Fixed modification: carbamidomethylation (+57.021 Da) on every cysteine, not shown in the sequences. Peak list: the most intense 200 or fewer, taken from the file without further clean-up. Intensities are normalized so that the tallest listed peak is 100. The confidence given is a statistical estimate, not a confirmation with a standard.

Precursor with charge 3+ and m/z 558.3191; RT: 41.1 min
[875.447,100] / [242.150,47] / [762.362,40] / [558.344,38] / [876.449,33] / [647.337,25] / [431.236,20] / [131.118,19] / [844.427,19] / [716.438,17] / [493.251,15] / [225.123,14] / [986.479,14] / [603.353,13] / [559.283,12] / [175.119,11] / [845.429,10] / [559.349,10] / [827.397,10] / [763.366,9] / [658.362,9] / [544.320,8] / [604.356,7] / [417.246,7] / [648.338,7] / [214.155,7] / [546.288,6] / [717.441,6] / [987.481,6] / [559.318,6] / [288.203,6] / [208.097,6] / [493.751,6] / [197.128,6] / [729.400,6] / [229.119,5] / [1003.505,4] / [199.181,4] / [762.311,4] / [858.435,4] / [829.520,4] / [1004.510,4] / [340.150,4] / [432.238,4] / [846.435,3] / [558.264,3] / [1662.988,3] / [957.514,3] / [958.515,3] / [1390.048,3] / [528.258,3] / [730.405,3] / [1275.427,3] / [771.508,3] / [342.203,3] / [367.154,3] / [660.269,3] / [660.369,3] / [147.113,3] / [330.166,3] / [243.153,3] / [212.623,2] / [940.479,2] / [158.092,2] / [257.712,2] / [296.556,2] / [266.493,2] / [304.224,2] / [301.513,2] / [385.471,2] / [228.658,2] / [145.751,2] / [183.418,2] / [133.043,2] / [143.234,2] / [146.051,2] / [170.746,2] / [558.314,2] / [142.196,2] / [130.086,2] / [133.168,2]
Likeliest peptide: M[Oxidation]KTLLIIDANLGQAR
P(correct): 0.99
Elemental formula: C72H129N21O22S
Calculated mass: 1671.9342 Da
Mass error: +0.8 ppm
Source protein: PTS system fructose-specific EIIB'BC component (fruA, P20966)
Order taken from the database: M1-L5, G12-A14
Peak annotations:
175.119	y1+
431.236	y4+
544.320	y5+
658.362	y6+
729.400	y7+
844.427	y8+
957.514	y9+
603.353	b5+
716.438	b6+
829.520	b7+
158.092	y1-NH3+
827.397	y8-NH3+
940.479	y9-NH3+
342.203	int. IID
432.238	y4+ iso1
604.356	b5+ iso1
717.441	b6+ iso1
730.405	y7+ iso1
845.429	y8+ iso1
846.435	y8+ iso2
958.515	y9+ iso1

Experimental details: The sample under study is from Escherichia coli. Experimental condition: material: Fanconi anaemia monoubiquitin ligase complex; extract: SCX fractionation; fraction: SCX 16. For digestion, trypsin was used. Mass spectrometer used: Q Exactive.